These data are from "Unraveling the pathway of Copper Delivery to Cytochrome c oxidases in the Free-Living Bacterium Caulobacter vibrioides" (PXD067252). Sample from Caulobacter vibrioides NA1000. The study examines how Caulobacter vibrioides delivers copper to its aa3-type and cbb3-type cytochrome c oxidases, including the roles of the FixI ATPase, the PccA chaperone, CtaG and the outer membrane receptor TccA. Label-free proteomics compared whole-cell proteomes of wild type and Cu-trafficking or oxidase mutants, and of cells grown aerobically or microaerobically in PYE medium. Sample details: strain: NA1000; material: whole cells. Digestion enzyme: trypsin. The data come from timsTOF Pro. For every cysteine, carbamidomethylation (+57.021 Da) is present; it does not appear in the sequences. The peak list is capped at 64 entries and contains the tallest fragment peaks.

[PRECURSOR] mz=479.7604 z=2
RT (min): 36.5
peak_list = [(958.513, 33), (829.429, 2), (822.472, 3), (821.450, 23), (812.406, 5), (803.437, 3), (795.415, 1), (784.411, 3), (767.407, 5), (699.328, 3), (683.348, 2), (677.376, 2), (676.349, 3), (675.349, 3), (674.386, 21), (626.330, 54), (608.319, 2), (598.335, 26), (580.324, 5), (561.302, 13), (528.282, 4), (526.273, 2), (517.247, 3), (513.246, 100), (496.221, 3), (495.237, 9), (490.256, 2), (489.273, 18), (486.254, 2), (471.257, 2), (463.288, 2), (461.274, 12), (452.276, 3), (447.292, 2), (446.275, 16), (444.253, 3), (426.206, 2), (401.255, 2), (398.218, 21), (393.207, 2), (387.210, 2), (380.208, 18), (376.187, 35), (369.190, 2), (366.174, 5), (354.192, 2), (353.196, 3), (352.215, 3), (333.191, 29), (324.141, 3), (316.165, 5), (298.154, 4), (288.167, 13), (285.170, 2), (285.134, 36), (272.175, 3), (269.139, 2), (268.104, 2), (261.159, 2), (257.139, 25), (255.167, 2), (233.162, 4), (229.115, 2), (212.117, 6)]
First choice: HFIDLWK (confidence 0.99)
Mods: none; Chemical formula: C48H67N11O10; Intensity explained: 80%; Backbone bonds with an ion: 6 of 6; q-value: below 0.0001; Precursor neutral mass: 957.506 Da; Residues whose order the peaks leave open: none
What each peak is: 233.162: int. FI-CO, 257.139: a2, 261.159: int. FI, 285.134: b2, 316.165: y2-NH3, 333.191: y2, 376.187: int. FID, 380.208: b3-H2O, 398.218: b3, 446.275: y3, 489.273: int. FIDL, 495.237: b4-H2O, 513.246: b4, 528.282: int. IDLW, 561.302: y4, 598.335: a5, 608.319: b5-H2O, 626.330: b5, 674.386: y5, 784.411: a6, 803.437: y6-H2O, 812.406: b6, 821.450: y6, 958.513: prec